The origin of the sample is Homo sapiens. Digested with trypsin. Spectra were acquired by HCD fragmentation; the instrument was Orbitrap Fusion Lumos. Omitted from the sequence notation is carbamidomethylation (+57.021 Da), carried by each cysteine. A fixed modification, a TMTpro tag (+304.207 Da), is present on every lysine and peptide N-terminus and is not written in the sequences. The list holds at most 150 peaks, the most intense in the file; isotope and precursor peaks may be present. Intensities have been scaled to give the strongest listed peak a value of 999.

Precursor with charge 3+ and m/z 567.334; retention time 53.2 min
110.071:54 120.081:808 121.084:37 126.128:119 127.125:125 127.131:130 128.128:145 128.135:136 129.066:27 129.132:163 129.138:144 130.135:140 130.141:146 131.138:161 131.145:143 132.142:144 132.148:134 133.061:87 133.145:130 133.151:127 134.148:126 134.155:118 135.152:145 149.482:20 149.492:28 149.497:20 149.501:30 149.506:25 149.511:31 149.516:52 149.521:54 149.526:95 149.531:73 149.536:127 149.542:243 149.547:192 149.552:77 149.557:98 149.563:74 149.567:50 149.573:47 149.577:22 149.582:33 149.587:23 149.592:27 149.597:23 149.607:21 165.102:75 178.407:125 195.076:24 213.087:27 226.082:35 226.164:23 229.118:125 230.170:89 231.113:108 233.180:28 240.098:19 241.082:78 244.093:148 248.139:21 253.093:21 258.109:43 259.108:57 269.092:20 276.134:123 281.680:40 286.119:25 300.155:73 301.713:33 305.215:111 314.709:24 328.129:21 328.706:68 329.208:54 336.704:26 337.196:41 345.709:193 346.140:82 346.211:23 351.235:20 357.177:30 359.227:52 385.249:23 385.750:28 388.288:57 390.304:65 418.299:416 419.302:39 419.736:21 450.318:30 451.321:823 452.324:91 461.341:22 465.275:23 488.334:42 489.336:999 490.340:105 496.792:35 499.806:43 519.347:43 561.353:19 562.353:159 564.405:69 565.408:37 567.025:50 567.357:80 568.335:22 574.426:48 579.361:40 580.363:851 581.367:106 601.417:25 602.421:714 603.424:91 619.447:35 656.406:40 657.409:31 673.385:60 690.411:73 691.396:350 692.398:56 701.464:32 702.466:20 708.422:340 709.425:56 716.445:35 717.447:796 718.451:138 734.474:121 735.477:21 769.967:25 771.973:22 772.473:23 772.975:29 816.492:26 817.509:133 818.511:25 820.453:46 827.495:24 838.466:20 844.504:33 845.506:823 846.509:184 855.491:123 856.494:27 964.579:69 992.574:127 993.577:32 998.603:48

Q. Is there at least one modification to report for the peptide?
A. None to report.

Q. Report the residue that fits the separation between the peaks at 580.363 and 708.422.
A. That is a gap of 128.059, so it matches glutamine (Q) (residue mass 128.059).

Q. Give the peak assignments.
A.
m/z 451.321: y(1)
m/z 226.164: y(1) 2+
m/z 580.363: y(2)
m/z 708.422: y(3)
m/z 855.491: y(4)
m/z 418.299: b(1)
m/z 489.336: b(2)
m/z 602.421: b(3)
m/z 717.447: b(4)
m/z 845.506: b(5)
m/z 992.574: b(6)
m/z 562.353: y(2)-H2O
m/z 281.680: y(2)-H2O 2+
m/z 690.411: y(3)-H2O
m/z 691.396: y(3)-NH3
m/z 345.709: y(3)-H2O 2+
m/z 838.466: y(4)-NH3
m/z 419.736: y(4)-NH3 2+
m/z 827.495: b(5)-H2O
m/z 390.304: a(1)
m/z 461.341: a(2)
m/z 574.426: a(3)
m/z 817.509: a(5)
m/z 964.579: a(6)
m/z 229.118: int(LD)
m/z 240.098: int(QE-H2O)
m/z 244.093: int(DQ)
m/z 248.139: int(QF-CO)
m/z 258.109: int(QE)
m/z 276.134: int(QF)
m/z 300.155: int(ALD)
m/z 357.177: int(LDQ)
m/z 120.081: Imm-F
m/z 305.215: intact tag
m/z 126.128: reporter ion
m/z 127.125: reporter ion
m/z 127.131: reporter ion
m/z 128.128: reporter ion
m/z 128.135: reporter ion
m/z 129.132: reporter ion
m/z 129.138: reporter ion
m/z 130.135: reporter ion
m/z 130.141: reporter ion
m/z 131.138: reporter ion
m/z 131.145: reporter ion
m/z 132.142: reporter ion
m/z 132.148: reporter ion
m/z 133.145: reporter ion
m/z 133.151: reporter ion
m/z 134.148: reporter ion
m/z 134.155: reporter ion
m/z 135.152: reporter ion
m/z 121.084: Imm-F isotope
m/z 346.211: y(3)-H2O 2+ isotope
m/z 419.302: b(1) isotope
m/z 452.324: y(1) isotope
m/z 490.340: b(2) isotope
m/z 581.367: y(2) isotope
m/z 603.424: b(3) isotope
m/z 692.398: y(3)-NH3 isotope
m/z 709.425: y(3) isotope
m/z 718.451: b(4) isotope
m/z 818.511: a(5) isotope
m/z 846.509: b(5) isotope
m/z 856.494: y(4) isotope
m/z 993.577: b(6) isotope

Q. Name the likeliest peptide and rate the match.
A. LALDQFQEK (firm, 99%)

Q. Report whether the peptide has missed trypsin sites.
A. Zero.

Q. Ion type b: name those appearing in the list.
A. b1, b2, b3, b4, b5 and b6.

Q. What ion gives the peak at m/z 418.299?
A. mz=418.299; ion=b(1); description=the first residue (L), charge 1+